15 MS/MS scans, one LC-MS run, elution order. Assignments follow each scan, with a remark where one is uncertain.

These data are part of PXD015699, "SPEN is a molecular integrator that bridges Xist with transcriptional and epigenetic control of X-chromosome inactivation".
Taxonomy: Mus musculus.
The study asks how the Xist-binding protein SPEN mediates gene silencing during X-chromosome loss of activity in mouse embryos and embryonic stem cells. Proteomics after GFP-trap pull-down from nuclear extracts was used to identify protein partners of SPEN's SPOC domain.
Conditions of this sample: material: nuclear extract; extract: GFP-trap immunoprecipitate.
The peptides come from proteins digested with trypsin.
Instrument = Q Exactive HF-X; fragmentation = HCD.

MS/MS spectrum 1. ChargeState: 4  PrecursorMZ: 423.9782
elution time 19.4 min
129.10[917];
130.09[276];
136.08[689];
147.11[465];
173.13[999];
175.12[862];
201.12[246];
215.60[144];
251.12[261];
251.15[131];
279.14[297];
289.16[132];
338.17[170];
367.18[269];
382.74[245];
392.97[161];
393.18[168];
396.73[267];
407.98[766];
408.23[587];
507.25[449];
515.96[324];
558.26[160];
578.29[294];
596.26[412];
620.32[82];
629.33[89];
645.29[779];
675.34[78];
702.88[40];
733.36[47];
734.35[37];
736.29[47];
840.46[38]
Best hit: none found

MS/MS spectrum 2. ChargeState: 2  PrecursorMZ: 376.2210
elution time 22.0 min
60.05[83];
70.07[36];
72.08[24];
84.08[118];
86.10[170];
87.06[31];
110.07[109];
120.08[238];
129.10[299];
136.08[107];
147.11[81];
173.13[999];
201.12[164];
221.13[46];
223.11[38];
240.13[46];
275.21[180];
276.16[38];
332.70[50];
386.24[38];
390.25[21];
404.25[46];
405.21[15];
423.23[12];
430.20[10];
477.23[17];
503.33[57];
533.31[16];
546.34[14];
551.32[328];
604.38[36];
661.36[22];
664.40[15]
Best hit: LSFSLGK [0.25]
Identified fragments: a2 173.13, y5 551.32, y1-H2O 129.10, immonium F 120.08, immonium L/I 86.10, b2 201.12, immonium K-NH3 84.08, immonium S 60.05, y1 147.11, y4 404.25, y5++ 276.16, y4-H2O 386.24, y5-H2O 533.31, FSLG internal 405.21

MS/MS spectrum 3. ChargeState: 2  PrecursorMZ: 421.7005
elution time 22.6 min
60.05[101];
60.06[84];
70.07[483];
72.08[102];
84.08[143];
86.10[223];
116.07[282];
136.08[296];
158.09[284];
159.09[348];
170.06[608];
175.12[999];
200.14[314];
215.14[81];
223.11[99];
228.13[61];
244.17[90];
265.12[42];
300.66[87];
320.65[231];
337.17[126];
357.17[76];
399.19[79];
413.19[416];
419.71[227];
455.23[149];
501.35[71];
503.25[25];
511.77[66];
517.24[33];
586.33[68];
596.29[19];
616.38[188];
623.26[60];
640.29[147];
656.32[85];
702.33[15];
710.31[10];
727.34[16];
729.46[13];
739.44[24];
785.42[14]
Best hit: no confident match

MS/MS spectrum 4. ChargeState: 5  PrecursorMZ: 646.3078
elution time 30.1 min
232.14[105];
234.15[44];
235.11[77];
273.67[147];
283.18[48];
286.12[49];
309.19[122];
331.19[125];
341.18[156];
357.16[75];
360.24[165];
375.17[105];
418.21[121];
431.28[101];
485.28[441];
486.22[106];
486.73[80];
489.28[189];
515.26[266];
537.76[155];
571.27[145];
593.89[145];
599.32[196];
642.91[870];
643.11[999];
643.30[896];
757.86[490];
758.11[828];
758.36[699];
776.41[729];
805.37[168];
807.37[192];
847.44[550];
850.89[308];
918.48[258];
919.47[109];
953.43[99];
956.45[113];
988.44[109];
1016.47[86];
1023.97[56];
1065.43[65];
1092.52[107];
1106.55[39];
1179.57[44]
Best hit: no peptide assigned

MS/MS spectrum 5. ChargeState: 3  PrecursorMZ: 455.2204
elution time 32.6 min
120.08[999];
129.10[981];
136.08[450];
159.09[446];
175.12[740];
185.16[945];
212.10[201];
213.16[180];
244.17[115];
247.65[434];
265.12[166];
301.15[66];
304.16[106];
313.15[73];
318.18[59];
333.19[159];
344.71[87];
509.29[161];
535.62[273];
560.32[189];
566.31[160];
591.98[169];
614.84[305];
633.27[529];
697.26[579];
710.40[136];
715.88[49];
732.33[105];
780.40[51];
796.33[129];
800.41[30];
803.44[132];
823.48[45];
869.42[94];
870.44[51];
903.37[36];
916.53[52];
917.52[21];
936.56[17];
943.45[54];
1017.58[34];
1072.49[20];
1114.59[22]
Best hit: KYEMDHNIWK [0.70]
Identified fragments: y1-H2O 129.10, immonium Y 136.08, immonium W 159.09, y4 560.32, y2 333.19, y7 943.45, y8 1072.49

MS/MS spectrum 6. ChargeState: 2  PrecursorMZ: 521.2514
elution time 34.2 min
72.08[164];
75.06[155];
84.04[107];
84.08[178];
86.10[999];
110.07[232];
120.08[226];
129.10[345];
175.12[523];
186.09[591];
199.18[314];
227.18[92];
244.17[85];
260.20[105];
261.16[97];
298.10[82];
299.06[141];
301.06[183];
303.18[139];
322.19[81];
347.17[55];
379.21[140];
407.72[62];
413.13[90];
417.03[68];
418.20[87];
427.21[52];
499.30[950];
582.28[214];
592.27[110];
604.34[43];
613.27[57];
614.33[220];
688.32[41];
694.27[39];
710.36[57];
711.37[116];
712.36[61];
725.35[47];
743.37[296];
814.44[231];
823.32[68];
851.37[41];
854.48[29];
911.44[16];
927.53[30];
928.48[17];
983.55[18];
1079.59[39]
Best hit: [Acetyl]-AGQEDPVQR [0.90]
Monoisotopic mass: 1040.4887 Da; Error: -0.4 ppm; Bonds covered: 5 of 8; Protein's organism: Mus musculus
Identified fragments: y4 499.30, y1 175.12, y6 743.37, y5 614.33, immonium V 72.08, y2 303.18, immonium E-H2O 84.04, y7-H2O++ 427.21, y6-H2O 725.35

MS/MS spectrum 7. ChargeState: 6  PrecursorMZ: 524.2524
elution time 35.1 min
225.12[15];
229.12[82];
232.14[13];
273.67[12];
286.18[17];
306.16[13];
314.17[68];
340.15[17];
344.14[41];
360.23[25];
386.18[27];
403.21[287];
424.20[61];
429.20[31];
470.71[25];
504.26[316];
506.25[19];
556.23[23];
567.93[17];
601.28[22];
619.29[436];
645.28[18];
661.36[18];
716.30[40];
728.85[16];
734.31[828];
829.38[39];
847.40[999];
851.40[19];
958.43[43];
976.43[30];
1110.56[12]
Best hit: unassigned
Seems to contain ions of: AELDDTPMR (2+, m/z 524.24): y2 306.16, b3 314.17, y3 403.21, b4 429.20, y4 504.26, y5 619.29, b6 645.28, y6 734.31, y7 847.40, y8 976.43

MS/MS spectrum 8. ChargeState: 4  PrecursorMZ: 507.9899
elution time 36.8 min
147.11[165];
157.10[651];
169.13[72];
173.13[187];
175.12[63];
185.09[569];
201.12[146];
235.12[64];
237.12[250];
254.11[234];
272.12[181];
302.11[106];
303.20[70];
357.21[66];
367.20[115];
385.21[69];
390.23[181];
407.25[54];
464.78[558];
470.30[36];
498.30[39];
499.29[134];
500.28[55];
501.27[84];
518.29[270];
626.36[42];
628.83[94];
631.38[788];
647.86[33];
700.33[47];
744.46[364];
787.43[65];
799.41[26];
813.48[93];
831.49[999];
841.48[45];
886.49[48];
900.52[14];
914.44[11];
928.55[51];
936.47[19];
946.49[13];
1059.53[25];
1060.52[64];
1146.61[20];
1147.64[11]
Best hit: no reliable match

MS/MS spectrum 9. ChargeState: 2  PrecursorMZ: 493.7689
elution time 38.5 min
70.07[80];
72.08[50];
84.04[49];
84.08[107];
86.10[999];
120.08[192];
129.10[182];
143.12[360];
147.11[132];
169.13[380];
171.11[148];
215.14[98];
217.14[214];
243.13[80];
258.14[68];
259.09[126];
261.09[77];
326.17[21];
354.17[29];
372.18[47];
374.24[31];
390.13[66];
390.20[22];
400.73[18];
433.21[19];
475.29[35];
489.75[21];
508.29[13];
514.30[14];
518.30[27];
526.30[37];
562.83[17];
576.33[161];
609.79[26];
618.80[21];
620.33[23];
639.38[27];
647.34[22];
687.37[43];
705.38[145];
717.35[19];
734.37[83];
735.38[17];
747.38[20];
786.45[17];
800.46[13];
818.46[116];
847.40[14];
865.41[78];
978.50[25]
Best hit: EAFLEHLK [0.70]
Identified fragments: immonium L/I 86.10, immonium F 120.08, y1-H2O 129.10, y1 147.11, immonium K-NH3 84.08, immonium E-H2O 84.04, y4 526.30, y5 639.38, y6 786.45, y4-H2O 508.29

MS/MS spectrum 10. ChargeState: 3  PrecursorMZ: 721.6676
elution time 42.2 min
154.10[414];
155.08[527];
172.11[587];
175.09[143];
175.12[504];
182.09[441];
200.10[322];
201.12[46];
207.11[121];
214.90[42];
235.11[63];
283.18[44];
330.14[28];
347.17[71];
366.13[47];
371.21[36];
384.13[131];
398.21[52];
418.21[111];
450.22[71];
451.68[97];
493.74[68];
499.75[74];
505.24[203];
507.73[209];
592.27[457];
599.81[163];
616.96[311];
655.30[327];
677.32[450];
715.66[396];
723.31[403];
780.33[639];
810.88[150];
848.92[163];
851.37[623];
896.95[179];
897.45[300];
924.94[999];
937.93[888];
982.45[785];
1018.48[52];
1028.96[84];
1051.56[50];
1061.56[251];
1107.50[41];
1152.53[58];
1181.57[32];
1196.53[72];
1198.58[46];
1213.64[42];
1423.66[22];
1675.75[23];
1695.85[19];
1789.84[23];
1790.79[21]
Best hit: not identified

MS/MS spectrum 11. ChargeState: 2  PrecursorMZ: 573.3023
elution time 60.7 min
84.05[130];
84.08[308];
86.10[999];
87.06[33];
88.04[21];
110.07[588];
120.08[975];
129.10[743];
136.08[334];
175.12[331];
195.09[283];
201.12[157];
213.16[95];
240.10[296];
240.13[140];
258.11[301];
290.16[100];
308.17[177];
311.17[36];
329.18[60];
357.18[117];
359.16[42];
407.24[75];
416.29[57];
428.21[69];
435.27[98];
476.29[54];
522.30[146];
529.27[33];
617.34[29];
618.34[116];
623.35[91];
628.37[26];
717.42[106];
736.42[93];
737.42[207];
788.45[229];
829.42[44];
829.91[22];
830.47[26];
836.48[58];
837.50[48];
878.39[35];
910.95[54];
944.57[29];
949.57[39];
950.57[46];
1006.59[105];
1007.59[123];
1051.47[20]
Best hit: no confident match

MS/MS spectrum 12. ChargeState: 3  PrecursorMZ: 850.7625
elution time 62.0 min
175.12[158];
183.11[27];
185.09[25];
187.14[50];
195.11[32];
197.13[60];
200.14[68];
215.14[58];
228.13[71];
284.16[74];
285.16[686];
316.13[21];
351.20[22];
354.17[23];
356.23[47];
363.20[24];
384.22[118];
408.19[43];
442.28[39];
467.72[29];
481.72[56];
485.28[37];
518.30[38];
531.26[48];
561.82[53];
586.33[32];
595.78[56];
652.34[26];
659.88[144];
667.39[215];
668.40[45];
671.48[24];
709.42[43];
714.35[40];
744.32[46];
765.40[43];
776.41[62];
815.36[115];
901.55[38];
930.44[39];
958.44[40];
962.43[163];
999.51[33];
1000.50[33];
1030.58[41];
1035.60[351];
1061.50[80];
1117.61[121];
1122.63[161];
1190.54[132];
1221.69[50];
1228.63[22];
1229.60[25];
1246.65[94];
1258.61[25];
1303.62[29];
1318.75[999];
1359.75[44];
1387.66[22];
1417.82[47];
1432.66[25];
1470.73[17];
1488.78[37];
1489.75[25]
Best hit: none found

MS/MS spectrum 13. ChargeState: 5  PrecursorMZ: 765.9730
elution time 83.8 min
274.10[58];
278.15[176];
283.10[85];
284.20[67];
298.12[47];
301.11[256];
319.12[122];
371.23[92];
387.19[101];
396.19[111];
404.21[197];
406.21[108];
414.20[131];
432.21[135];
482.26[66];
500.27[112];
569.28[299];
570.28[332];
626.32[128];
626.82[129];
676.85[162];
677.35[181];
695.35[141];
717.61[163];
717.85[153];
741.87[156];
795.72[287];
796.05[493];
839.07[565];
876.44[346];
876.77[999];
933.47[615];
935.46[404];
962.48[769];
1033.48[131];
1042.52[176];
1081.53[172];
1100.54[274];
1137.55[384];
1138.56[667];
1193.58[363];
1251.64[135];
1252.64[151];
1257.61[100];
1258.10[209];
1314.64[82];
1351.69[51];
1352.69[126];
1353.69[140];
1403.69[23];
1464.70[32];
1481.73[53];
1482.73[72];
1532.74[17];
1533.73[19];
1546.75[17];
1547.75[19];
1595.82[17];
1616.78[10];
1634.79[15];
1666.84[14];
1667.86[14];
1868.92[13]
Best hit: not identified
Seems to contain ions of: SSSGLLEWDSKSDALETLGFLNHYQMK (4+, m/z 764.87): y2 278.15, b4 319.12, y3 406.21, b5 432.21, y4 569.28, y7 933.47, y9 1137.55, y11 1351.69

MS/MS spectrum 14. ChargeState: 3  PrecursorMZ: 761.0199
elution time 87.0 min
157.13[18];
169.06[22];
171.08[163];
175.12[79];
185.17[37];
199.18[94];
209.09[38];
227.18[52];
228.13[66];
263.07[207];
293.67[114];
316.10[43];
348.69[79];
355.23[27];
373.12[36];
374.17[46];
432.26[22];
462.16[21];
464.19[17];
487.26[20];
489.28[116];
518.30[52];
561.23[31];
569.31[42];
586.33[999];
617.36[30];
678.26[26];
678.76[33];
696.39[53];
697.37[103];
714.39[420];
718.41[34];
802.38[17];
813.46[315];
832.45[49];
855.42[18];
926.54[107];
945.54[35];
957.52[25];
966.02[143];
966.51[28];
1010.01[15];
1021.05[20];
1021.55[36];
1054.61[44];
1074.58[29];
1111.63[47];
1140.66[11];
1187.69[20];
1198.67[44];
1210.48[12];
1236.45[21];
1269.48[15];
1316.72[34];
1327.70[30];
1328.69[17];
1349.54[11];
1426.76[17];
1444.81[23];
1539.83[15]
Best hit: unknown

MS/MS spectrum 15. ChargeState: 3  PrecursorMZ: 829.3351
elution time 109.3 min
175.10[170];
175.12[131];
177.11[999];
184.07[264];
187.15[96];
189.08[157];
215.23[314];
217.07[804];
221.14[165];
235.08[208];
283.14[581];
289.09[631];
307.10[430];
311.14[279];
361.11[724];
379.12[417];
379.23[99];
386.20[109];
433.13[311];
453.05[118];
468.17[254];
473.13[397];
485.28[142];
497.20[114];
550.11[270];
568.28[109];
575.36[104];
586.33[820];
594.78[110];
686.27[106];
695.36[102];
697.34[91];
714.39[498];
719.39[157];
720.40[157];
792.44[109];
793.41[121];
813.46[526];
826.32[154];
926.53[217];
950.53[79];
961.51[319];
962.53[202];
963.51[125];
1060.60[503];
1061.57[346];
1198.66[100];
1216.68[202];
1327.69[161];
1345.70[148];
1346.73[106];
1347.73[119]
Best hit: no peptide assigned